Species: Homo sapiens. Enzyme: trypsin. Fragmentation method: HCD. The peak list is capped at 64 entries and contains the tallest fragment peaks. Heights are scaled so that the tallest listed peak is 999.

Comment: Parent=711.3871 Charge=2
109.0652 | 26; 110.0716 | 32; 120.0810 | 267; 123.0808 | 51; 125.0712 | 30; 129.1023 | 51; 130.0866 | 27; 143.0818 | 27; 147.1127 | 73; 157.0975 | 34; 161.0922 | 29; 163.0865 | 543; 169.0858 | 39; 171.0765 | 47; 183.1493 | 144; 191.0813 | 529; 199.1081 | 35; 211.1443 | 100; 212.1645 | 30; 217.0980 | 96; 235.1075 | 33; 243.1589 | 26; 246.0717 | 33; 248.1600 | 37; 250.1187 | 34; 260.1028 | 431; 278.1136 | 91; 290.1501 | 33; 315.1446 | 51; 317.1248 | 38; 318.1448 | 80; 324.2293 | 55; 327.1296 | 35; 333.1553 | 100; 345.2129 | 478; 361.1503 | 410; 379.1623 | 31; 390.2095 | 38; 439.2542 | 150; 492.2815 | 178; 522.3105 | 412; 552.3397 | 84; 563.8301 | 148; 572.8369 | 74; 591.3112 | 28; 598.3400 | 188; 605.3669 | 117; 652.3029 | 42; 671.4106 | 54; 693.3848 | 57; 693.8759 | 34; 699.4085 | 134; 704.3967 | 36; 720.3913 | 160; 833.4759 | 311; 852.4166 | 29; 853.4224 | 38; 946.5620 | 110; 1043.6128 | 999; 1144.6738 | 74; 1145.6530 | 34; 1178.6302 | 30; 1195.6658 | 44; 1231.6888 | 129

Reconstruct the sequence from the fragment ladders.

The precursor appears at m/z 711.3871 with charge 2+; its neutral mass is 1420.760 Da.

y series, reading in from the C-terminus, initial value water plus a proton (19.018):
y1 147.1127: +128.0949 = K
y2 248.1600: +101.0473 = T
y3 345.2129: +97.0529 = P
y4 492.2815: +147.0686 = F
y5 605.3669: +113.0854 = L/I
y6 720.3913: +115.0244 = D
y7 833.4759: +113.0846 = L/I
y8 946.5620: +113.0861 = L/I
y9 1043.6128: +97.0508 = P
y11 1231.6888: +188.0760 = a gap that may be G + M, or S + T (this step gives no order)
From the last y ion up to MH+: 190.08 = F with the terminal +43.01

We read the b series from the N-terminus, starting from a proton (1.007):
b1 191.0813: +190.0740 = F with the terminal +43.01
b2 278.1136: +87.0323 = S
b3 379.1623: +101.0487 = T

Peptide: [+43.0058]-FSTPILDLFPTK | calculated mass: 1420.760 Da. The ladders do not distinguish L from I.

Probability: 99%
What each peak is: [(147.1127, "y1"), (248.1600, "y2"), (345.2129, "y3"), (492.2815, "y4"), (605.3669, "y5"), (720.3913, "y6"), (833.4759, "y7"), (946.5620, "y8"), (1043.6128, "y9"), (522.3105, "y9++"), (572.8369, "y10++"), (1231.6888, "y11"), (191.0813, "b1"), (278.1136, "b2"), (379.1623, "b3"), (129.1023, "y1-H2O"), (130.0866, "y1-NH3"), (563.8301, "y10-H2O++"), (260.1028, "b2-H2O"), (361.1503, "b3-H2O"), (163.0865, "a1"), (250.1187, "a2"), (183.1493, "int PI-CO"), (199.1081, "int TP"), (211.1443, "int PI"), (324.2293, "int PIL"), (439.2542, "int PILD"), (552.3397, "int PILDL"), (699.4085, "int PILDLF"), (120.0810, "Imm-F")]